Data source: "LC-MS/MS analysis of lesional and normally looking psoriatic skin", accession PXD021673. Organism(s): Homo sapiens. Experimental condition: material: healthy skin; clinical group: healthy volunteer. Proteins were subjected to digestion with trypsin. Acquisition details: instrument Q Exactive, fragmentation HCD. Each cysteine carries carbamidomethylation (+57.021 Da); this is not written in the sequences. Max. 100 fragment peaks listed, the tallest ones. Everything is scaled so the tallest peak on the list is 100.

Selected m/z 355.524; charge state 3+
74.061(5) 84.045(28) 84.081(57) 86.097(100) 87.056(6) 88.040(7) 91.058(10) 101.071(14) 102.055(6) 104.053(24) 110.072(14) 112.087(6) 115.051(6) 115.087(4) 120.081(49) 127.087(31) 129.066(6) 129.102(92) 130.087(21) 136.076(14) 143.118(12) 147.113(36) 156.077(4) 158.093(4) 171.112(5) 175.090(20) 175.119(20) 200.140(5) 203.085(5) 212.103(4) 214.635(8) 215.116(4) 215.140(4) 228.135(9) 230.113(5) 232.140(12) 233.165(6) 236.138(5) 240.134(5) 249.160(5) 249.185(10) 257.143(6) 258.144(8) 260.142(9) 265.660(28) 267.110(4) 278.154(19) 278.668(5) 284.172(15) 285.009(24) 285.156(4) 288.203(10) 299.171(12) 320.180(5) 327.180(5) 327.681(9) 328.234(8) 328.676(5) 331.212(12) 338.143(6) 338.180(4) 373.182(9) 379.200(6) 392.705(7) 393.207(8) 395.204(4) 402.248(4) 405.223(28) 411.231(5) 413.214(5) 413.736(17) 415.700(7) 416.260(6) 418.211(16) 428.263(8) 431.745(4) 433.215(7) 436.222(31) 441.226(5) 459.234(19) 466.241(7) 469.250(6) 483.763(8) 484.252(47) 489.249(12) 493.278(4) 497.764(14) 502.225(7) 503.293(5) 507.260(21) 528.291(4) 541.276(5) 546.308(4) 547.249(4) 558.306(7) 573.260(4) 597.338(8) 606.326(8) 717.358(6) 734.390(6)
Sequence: AMKQVAGTMK - 0.99
Theoretical neutral mass: 1063.5518 Da; Explained intensity: 40%; Backbone bonds with an ion: 8 of 9; Source protein: ATP synthase F(1) complex subunit alpha, mitochondrial (ATP5F1A, P25705); Position in protein: 425-434
Peak assignments: 129.102 = y1-H2O, 84.081 = imm. K-NH3, 147.113 = y1, 436.222 = y4, 84.045 = imm. Q-NH3, 104.053 = imm. M, 507.260 = y5, 130.087 = y1-NH3, 175.090 = a2, 459.234 = b4, 278.154 = y2, 418.211 = y4-H2O, 101.071 = imm. Q, 299.171 = int(QVA), 489.249 = y5-H2O, 228.135 = int(VAG), 260.142 = y2-H2O, 606.326 = y6, 558.306 = b5, 717.358 = y7-NH3, 734.390 = y7, 379.200 = y3, 441.226 = b4-H2O, 74.061 = y1(2+), 541.276 = b5-NH3, 230.113 = int(AGT), 203.085 = b2, 431.745 = y8(2+), 212.103 = int(AGT-H2O)